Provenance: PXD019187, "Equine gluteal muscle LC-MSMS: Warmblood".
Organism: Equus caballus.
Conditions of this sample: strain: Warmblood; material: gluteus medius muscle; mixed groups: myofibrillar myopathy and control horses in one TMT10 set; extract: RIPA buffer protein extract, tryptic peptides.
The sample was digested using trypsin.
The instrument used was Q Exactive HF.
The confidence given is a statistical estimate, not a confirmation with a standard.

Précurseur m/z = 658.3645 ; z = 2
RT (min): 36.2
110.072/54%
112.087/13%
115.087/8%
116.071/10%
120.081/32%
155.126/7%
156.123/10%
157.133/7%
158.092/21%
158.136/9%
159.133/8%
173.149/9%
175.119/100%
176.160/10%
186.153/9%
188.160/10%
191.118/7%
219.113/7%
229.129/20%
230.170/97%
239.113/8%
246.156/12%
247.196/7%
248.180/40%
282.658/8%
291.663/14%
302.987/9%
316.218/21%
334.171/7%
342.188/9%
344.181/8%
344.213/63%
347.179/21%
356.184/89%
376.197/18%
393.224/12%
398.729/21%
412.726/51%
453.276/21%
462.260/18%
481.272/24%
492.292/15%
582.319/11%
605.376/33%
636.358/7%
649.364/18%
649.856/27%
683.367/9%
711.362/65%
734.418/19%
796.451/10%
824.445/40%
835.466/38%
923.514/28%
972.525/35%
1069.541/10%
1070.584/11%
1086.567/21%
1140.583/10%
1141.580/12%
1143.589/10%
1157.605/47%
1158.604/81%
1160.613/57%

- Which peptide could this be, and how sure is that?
  (+229.16)-NHTEIVFAR
Est. probability: 99%

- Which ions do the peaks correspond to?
  Imm-H 110.07
Imm-R-NH3 112.09
Imm-F 120.08
y1-NH3 158.09
y1 175.12
internal FA-CO 191.12
internal FA 219.11
y2-NH3 229.13
tag ion 230.17
internal HT 239.11
y2 246.16
a1 316.22
internal TEI 344.18
b1 344.21
b4-H2O^2 347.18
b4^2 356.18
y3-NH3 376.20
y3 393.22
b5^2 412.73
a2 453.28
b6^2 462.26
b2 481.27
y4 492.29
b3 582.32
y5 605.38
prec-H2O^2 649.36
prec-NH3^2 649.86
a4 683.37
b4 711.36
y6 734.42
a5 796.45
b5 824.45
y7 835.47
b6 923.51
y8 972.53
b7 1070.58

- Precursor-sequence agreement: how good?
  With a calculated m/z of 658.3696, the error comes to -7.8 ppm.

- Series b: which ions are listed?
  b1, b2, b3, b4, b5, b6 and b7.